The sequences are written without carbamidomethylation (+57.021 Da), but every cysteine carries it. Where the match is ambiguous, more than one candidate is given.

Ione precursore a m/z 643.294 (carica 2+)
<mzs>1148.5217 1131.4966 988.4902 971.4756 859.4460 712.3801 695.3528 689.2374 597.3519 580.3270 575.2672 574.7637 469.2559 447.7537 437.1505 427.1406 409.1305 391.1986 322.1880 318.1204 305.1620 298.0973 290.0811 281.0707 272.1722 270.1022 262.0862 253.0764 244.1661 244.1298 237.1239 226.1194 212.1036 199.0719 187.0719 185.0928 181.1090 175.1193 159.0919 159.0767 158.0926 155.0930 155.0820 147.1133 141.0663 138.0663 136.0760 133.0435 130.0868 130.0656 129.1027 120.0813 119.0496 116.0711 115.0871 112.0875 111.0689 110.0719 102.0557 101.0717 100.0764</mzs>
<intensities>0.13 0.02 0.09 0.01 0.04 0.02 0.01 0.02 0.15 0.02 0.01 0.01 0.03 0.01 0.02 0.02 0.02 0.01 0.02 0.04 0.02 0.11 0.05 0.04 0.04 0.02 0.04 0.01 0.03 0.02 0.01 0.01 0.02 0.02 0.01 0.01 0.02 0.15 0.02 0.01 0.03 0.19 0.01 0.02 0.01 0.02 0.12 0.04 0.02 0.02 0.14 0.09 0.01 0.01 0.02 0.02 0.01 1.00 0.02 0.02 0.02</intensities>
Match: HCEFDKFFR
ID confidence: 0.99
Lower-ranked matches: none
PTMs: only the fixed ones
Molecular formula: C59H80N16O15S
Monoisotopic mass: 1284.5710 Da
Protein match: Serotransferrin (TF, P27425)
Taxon: Equus caballus
Order not shown by the fragments: none
Peak assignments: {"immonium H": 110.07, "y4": 597.35, "y1": 175.12, "y8": 1148.52, "b2": 298.10, "immonium F": 120.08, "y7": 988.49, "int(CE)": 290.08, "y6": 859.45, "int(CE-CO)": 262.09, "immonium C(cam)": 133.04, "y1-NH3": 158.09, "y3": 469.26, "y8-NH3": 1131.50, "y5": 712.38, "y2": 322.19, "a2": 270.10, "immonium R-NH3": 112.09, "b3-H2O": 409.13, "int(CEF)": 437.15, "immonium E": 102.06, "b3": 427.14, "int(DK)": 244.13, "b5": 689.24, "y4-NH3": 580.33, "y2-NH3": 305.16, "int(FDK)": 391.20, "y5-NH3": 695.35, "y8(2+) M+1": 575.27, "y8(2+)": 574.76}

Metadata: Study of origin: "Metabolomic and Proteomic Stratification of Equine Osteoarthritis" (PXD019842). Sample source (organism): Equus caballus. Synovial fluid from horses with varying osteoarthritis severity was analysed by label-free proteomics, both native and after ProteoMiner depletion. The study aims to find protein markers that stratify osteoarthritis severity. Experimental condition: material: synovial fluid; extract: native (no depletion). Protein digestion was performed with trypsin. The peptides were measured on Q Exactive.